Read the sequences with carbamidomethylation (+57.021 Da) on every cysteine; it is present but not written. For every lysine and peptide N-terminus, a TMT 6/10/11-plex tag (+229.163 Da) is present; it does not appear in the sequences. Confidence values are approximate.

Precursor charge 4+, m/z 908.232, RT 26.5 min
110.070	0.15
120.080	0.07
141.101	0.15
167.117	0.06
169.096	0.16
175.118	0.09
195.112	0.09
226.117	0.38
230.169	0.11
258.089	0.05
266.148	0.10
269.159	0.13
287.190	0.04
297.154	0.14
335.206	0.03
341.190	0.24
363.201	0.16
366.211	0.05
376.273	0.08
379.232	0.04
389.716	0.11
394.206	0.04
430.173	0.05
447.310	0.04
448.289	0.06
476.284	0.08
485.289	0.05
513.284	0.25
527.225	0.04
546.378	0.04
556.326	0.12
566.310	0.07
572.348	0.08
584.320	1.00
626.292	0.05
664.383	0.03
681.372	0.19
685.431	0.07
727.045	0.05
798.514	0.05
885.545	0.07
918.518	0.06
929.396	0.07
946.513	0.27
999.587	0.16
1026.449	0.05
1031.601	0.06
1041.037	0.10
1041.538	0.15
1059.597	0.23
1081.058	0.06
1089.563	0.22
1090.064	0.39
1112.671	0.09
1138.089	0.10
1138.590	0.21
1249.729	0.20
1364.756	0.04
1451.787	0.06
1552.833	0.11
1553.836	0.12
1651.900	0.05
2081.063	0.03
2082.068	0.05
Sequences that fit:
1) GPEAPPPALPAGAPPPCTAVTSDHLNSLLGNILR - 99%
Theoretical neutral mass: 3628.9238 Da
Matched intensity: 86%
Bonds covered: 21 of 33
Annotation: imm(H) at 110.070; AP-28 internal at 141.101; PP-28 internal at 167.117; AP internal at 169.096; y1 at 175.118; PP internal at 195.112; PAG internal at 226.117; intact tag at 230.169; PC internal at 258.089; APP internal at 266.148; b1 at 287.190; PAGA internal at 297.154; APPP internal at 363.201; PPAL internal at 379.232; PAGAP internal at 394.206; PCTA internal at 430.173; PPPAL internal at 476.284; a3 at 485.289; b3 at 513.284; PPCTA internal at 527.225; a4 at 556.326; b4-18 at 566.310; y5 at 572.348; b4 at 584.320; PPCTAV internal at 626.292; b5 at 681.372; y6 at 685.431; y7 at 798.514; y8 at 885.545; a8 at 918.518; b8 at 946.513; y9 at 999.587; a9 at 1031.601; y19(2+) at 1041.037; y19(2+) 13C at 1041.538; b9 at 1059.597; y20-17(2+) at 1081.058; y20(2+) at 1089.563; y20(2+) 13C at 1090.064; y10 at 1112.671; y21(2+) at 1138.089; y21(2+) 13C at 1138.590; y11 at 1249.729; y12 at 1364.756; y13 at 1451.787; y14 at 1552.833; y14 13C at 1553.836; y15 at 1651.900; y19 at 2081.063; y19 13C at 2082.068

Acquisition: The protease used was trypsin. Method used for fragmentation: HCD.